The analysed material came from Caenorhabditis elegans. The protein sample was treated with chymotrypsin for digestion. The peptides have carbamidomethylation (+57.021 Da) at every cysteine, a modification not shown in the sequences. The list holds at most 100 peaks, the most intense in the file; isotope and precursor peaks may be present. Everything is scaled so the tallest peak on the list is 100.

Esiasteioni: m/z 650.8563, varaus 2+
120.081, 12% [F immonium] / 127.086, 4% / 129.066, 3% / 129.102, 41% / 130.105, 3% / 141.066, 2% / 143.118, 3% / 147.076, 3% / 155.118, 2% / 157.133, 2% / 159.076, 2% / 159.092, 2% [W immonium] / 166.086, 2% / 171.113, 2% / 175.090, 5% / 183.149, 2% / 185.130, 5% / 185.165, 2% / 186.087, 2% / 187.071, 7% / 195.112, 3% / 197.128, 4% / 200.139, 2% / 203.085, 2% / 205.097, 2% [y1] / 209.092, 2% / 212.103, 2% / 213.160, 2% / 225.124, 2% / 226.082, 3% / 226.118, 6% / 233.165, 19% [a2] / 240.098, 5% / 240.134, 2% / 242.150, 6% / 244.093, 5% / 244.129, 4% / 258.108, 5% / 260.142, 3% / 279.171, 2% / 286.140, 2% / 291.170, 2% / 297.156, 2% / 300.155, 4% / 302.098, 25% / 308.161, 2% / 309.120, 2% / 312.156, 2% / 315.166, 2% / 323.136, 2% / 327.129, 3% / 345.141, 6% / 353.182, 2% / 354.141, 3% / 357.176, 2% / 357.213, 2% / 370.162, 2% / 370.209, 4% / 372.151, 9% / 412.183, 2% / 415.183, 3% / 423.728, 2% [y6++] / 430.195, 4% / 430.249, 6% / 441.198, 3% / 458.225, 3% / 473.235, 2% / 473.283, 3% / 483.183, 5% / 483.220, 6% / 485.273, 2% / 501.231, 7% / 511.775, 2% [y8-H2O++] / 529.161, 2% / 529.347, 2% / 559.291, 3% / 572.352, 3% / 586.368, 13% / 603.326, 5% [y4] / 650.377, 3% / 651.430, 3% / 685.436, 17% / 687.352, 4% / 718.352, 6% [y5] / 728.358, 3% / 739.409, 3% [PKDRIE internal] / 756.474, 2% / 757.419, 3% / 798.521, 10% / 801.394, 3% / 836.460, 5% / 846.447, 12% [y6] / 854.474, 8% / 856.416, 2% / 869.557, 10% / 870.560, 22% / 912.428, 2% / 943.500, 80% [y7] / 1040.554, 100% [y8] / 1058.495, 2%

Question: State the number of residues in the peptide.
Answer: It contains 10 residues.

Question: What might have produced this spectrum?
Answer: FLPPKDRIEW
Conf.: near certain, 99%

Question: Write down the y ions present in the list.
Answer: y1, y4, y5, y6, y7 and y8.

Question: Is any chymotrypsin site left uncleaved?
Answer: 1, C-terminal to F1.